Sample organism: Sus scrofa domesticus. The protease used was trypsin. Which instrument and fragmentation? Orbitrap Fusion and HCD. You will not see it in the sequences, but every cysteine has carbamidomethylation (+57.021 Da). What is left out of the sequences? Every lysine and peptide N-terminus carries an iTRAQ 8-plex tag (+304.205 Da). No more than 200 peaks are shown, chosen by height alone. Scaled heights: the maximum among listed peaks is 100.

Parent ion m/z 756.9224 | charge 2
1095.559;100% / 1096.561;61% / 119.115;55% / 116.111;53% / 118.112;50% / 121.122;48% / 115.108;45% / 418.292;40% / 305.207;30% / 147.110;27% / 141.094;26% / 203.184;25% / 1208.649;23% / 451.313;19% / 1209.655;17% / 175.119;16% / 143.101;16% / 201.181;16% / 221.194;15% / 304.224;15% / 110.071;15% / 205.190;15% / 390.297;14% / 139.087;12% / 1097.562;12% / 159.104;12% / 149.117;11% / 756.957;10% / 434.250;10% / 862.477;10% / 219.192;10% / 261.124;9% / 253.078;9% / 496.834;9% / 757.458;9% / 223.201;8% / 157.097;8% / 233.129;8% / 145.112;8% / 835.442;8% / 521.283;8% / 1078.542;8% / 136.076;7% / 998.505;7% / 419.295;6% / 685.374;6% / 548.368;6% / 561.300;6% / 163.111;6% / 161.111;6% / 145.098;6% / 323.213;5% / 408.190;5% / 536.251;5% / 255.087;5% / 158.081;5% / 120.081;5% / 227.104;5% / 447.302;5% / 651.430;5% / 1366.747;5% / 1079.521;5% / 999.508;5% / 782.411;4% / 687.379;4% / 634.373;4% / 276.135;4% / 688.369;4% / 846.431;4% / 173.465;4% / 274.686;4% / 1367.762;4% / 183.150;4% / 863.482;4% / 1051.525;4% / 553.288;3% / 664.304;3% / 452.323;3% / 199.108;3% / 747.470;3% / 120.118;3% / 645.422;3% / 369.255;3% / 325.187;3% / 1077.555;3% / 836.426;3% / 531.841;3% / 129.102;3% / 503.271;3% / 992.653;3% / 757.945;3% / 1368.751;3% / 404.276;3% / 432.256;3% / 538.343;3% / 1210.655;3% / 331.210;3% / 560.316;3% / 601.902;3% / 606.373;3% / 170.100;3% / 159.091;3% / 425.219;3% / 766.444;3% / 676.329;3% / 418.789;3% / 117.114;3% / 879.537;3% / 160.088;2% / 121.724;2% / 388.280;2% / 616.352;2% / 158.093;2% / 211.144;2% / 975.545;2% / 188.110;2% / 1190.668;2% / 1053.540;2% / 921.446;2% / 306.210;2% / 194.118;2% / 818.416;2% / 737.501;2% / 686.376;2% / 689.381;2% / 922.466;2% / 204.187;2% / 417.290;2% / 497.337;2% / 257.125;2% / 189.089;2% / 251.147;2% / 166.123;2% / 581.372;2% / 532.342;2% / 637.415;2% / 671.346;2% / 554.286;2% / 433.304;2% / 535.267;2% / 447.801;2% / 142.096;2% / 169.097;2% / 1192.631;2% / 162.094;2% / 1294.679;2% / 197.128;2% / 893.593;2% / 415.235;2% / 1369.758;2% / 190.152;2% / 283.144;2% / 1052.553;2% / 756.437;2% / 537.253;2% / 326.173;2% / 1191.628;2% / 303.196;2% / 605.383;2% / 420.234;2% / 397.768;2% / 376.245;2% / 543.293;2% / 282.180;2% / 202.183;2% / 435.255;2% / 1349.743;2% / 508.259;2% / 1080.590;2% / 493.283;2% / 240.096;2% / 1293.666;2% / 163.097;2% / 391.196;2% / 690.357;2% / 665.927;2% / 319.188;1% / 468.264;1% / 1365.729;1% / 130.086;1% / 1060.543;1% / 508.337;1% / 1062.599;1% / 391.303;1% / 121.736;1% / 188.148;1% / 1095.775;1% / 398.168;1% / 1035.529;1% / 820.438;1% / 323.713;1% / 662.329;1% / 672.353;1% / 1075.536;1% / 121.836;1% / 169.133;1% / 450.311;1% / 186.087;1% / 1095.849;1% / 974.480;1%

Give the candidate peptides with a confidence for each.
IPYFQQTGVR
P(correct): 99%

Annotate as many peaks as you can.
1095.56 (y9), 1096.56 (y9 isotope), 119.12 (reporter ion), 116.11 (reporter ion), 118.11 (reporter ion), 121.12 (reporter ion), 115.11 (reporter ion), 418.29 (b1), 175.12 (y1), 390.30 (a1), 1097.56 (y9 2nd isotope), 835.44 (y7), 1078.54 (y9-NH3), 136.08 (Y immonium), 998.51 (y8), 419.30 (b1 isotope), 408.19 (internal PYF), 536.25 (internal PYFQ), 999.51 (y8 isotope), 688.37 (y6), 120.12 (reporter ion), 1077.56 (y9-H2O), 432.26 (y4), 331.21 (y3), 560.32 (y5), 117.11 (reporter ion), 158.09 (y1-NH3), 818.42 (y7-NH3), 671.35 (y6-NH3), 415.24 (y4-NH3), 537.25 (internal PYFQ isotope), 543.29 (y5-NH3), 391.30 (a1 isotope), 672.35 (y6-NH3 isotope)

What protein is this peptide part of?
Phosphoglucomutase-1 (A0A480K2R3), residues 348 to 357; number of other genes with the same peptide: 21.

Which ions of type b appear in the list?
b1.

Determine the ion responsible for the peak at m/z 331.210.
m/z 331.210: y3, the last 3 residues (GVR), charge 1+.

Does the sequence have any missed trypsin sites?
No missed cleavages.